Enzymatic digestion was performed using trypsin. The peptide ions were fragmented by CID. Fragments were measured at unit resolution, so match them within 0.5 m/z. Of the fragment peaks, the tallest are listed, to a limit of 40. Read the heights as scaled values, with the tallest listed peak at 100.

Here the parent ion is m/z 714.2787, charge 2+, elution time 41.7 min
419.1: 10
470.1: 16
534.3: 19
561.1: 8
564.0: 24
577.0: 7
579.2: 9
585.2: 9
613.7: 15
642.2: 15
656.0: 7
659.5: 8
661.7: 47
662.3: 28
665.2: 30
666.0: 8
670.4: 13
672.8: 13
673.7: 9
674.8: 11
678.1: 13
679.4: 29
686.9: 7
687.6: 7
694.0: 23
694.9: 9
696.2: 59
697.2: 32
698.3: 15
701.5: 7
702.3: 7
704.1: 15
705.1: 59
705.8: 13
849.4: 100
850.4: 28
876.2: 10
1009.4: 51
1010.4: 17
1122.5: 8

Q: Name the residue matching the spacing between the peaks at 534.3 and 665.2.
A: They sit 130.9 apart, and that matches methionine (M) (residue mass 131.0).

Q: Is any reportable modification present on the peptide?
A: Yes. To be listed: carbamidomethylation on C5 and carbamidomethylation on C6.

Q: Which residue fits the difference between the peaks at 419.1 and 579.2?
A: It works out to 160.1, which fits cysteine (C) with carbamidomethylation (residue mass 160.0).

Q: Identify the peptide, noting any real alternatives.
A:
1) SGGGC[Carbamidomethyl]C[Carbamidomethyl]PSMDLMR, probability 99%

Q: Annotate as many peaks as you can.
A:
419.1	b5
534.3	y4
561.1	b6-H2O
579.2	b6
585.2	y9++
613.7	y10++
642.2	y11++
665.2	y5
705.1	p-H2O++
849.4	y7
850.4	y7 isotope
876.2	b9-H2O
1009.4	y8
1010.4	y8 isotope
1122.5	b11

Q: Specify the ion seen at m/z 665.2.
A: The ion y5 gives the peak at m/z 665.2; it corresponds to the last 5 residues (MDLMR), charge 1+.

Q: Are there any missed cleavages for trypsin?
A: None were missed.

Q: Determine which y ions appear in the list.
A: y4, y5, y7, y8, y9, y10 and y11.

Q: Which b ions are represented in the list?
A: b5, b6 and b11.